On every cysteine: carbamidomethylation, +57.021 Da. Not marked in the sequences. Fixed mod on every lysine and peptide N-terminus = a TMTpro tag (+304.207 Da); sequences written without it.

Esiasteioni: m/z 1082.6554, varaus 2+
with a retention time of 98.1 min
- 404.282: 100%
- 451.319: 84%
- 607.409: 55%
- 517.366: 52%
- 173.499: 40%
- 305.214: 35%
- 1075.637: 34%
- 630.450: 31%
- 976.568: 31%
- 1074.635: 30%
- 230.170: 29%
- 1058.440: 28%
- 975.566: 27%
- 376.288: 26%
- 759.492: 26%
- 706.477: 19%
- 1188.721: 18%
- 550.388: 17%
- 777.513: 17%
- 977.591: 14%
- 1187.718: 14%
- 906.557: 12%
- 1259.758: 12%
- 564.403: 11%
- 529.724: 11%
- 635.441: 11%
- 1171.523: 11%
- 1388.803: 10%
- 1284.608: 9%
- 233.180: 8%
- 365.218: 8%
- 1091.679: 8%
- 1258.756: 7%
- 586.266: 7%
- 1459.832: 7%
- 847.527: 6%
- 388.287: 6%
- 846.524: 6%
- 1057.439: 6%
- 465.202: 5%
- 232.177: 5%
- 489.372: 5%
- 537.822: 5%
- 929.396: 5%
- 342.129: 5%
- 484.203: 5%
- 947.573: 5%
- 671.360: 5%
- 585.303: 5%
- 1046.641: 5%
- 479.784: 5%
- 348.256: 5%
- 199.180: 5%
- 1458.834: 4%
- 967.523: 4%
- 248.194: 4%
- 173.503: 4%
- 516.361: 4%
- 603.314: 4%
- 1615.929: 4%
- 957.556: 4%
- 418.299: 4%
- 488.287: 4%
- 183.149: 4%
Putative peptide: VILESEVIAEAVGVK
Posterior probability: 0.99
Also possible: none in contention
Modifications: only the fixed ones; Elemental formula: C86[13C]14H172N18[15N]4O29; Monoisotopic mass: 2163.3012 Da; Mass error: -2.3 ppm; Share of listed intensity explained: 70%; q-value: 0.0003; Stretches of unproven order: none
Fragment ions: 451.319 [y1]; 550.388 [y2]; 607.409 [y3]; 706.477 [y4]; 777.513 [y5]; 906.557 [y6]; 977.591 [y7]; 404.282 [b1]; 517.366 [b2]; 630.450 [b3]; 759.492 [b4]; 846.524 [b5]; 975.566 [b6]; 1074.635 [b7]; 1187.718 [b8]; 1258.756 [b9]; 1458.834 [b11]; 1388.803 [y11-NH3]; 957.556 [b6-H2O]; 376.288 [a1]; 489.372 [a2]; 947.573 [a6]; 1046.641 [a7]; 305.214 [whole tag]; 847.527 [b5+i]; 976.568 [b6+i]; 1075.637 [b7+i]; 1188.721 [b8+i]; 1459.832 [b11+i]

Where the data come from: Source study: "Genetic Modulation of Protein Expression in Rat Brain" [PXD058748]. Sample origin: Rattus norvegicus. Experimental condition: material: whole brain. The protease used was trypsin. The instrument was Orbitrap Fusion, and the fragmentation method was HCD.